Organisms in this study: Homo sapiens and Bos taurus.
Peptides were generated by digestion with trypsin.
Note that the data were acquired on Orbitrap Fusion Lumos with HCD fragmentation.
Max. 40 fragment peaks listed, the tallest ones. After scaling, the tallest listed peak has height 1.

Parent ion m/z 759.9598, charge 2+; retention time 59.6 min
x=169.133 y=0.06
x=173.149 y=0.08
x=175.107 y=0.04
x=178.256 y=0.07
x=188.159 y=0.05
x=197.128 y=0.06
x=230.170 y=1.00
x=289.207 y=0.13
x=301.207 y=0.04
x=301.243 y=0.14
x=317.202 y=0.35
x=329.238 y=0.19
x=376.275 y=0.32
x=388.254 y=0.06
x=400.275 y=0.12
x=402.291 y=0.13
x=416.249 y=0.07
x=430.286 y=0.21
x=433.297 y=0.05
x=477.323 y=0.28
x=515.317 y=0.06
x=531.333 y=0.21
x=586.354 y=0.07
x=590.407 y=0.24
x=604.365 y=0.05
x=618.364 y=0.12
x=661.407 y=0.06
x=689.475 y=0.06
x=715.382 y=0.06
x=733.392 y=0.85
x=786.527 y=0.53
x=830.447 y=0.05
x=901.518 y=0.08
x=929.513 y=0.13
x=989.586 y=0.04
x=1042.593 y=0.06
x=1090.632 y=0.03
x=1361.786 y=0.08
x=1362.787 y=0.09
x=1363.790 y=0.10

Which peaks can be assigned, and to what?
| m/z | ion |
|---|---|
| 230.17 | whole tag |
| 733.39 | b5 |
| 786.53 | y5 |
| 317.20 | b1 |
| 376.28 | y1 |
| 477.32 | y2 |
| 590.41 | y3 |
| 430.29 | b2 |
| 289.21 | a1 |
| 402.29 | a2 |
| 929.51 | b7 |
| 901.52 | a7 |
| 1042.59 | b8 |
| 169.13 | int. PV-28 |
| 689.48 | y4 |
| 715.38 | b5-18 |
| 197.13 | int. PV |
| 830.45 | b6 |

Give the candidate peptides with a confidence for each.
(tmt)-SLSESPVITK(tmt) (98%)